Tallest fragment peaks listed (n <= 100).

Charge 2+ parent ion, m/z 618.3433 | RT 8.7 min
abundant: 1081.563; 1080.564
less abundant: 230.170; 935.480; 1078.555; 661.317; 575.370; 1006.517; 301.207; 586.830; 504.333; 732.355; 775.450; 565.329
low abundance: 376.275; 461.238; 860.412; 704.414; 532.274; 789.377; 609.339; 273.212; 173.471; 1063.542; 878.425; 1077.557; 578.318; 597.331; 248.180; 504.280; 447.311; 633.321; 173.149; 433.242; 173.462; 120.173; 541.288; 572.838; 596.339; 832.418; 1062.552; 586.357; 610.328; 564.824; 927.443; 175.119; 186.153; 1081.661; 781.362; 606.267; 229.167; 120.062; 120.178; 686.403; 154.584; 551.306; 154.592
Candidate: (+229.16)-AC(+57.02)AEAGAK(+229.16) [0.99]
Mods: a TMT 6/10/11-plex tag on the N-terminus, carbamidomethylation on C2 and a TMT 6/10/11-plex tag on K8
Molecular formula: C46[13C]8H92N12[15N]2O16S
Intensity explained: 42%
Bonds covered: 7 of 7
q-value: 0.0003
Protein: Uncharacterized protein (CTHT_0044120, G0S908)
Organism: Chaetomium thermophilum
Assignments: 230.170 -> whole tag, 273.212 -> a1+, 301.207 -> b1+, 376.275 -> y1+, 433.242 -> a2+, 447.311 -> y2+, 461.238 -> b2+, 504.280 -> a3+, 504.333 -> y3+, 532.274 -> b3+, 575.370 -> y4+, 609.339 -> precursor-H2O++, 633.321 -> a4+, 661.317 -> b4+, 686.403 -> y5-H2O+, 704.414 -> y5+, 732.355 -> b5+, 775.450 -> y6+, 789.377 -> b6+, 832.418 -> a7+, 860.412 -> b7+, 935.480 -> y7+

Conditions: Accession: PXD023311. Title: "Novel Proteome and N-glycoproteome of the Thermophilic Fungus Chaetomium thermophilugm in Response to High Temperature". Organism(s): Thermochaetoides thermophila. Sample conditions: strain: CGMCC 3.17990; material: mycelium; medium: CCM medium; time: 3 days growth; temperature: 30, 50 and 55 °C mixed in one TMT set; fraction: 13. Protease used: trypsin. Mass spectrometer Q Exactive Plus, fragmentation HCD.